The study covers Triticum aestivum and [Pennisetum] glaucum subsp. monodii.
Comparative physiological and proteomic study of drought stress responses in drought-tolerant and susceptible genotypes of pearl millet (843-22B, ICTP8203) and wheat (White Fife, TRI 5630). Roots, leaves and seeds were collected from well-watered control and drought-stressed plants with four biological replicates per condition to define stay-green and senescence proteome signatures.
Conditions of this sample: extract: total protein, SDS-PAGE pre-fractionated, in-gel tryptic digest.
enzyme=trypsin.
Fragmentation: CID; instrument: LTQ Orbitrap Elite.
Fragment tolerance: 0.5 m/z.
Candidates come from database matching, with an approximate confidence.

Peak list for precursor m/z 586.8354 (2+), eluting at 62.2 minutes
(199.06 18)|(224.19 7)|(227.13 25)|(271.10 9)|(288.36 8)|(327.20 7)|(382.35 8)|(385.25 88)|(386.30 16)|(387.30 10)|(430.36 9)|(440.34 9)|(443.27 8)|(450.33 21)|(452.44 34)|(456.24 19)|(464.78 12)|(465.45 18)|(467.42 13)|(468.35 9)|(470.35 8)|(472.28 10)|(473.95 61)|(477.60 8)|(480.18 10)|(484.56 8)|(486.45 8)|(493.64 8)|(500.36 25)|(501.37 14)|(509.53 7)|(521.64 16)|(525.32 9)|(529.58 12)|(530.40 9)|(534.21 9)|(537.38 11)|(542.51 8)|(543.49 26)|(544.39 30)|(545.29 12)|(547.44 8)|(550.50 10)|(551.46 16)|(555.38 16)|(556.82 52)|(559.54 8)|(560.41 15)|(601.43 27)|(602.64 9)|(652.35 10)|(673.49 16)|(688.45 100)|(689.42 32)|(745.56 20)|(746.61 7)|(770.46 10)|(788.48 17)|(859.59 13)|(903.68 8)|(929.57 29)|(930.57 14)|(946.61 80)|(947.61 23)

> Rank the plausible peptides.
LISK[Carbamyl]STDPIR, fairly high

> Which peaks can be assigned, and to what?
227.13	b2
288.36	y2
385.25	y3
386.30	y3 iso1
430.36	y7++
443.27	b8++
467.42	b4-H2O
473.95	y8++
500.36	y4
555.38	b5-NH3
601.43	y5
673.49	b6
688.45	y6
689.42	y6 iso1
770.46	b7-H2O
788.48	b7
859.59	y7
929.57	y8-NH3
930.57	y8-NH3 iso1
946.61	y8
947.61	y8 iso1

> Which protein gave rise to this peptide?
HP domain-containing protein (LOC123072515, A0A3B6FXN1, Triticum aestivum), residues 969 to 978; it is shared, with other genes numbering 2.

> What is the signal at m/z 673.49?
Identity of m/z 673.49: b6 - the first 6 residues (LISKST), charge 1+.

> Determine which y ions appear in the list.
y2, y3, y4, y5, y6, y7 and y8.